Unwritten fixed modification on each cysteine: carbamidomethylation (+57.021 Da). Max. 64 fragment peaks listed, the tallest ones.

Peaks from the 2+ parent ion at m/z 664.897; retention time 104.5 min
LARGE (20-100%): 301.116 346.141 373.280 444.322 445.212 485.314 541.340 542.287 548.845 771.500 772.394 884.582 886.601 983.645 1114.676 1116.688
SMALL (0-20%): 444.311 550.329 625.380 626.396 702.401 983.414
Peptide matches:
1) DVMVLDVLALIK (0.99)
Mods: none
Chemical formula: C61H109N13O17S
Calculated monoisotopic mass: 1327.7785 Da
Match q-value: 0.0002
Residues whose order the peaks leave open: D1-V2, D6-V7, L10-K12
Ions assigned: 373.280 -> y3, 444.322 -> y4, 771.500 -> y7, 884.582 -> y8, 983.645 -> y9, 1114.676 -> y10, 346.141 -> b3, 445.212 -> b4, 772.394 -> b7, 548.845 -> y10-H2O++

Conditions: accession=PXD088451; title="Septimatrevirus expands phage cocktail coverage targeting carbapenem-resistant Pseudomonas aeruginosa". Digestion of the proteins employed trypsin. Spectra from timsTOF HT.